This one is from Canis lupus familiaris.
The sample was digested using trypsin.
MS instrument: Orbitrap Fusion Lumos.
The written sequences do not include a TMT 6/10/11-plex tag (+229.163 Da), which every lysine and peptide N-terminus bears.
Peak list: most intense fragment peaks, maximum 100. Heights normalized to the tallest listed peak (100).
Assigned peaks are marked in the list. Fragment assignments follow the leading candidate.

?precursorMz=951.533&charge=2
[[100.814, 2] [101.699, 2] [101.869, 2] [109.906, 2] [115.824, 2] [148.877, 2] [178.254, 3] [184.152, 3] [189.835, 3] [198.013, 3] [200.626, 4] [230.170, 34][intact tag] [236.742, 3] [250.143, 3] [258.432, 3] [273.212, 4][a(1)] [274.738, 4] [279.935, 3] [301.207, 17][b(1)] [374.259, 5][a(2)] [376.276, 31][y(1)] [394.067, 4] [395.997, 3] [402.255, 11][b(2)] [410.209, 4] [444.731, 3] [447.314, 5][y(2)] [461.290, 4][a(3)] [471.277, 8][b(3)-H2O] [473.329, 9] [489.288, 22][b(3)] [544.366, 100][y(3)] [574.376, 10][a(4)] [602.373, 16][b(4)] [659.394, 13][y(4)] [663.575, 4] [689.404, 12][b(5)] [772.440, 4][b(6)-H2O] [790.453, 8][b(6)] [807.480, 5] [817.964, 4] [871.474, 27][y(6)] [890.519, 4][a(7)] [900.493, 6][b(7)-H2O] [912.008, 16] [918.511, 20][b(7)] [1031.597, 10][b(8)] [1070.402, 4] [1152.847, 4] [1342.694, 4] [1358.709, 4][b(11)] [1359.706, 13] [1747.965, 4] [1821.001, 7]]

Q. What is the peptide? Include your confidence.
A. ATSISTQLPDDPAK
Conf.: 99%
Next best: none in contention

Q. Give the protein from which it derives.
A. Dynactin subunit 4 (DCTN4, A0A8C0S0Y8), residues 87 to 100.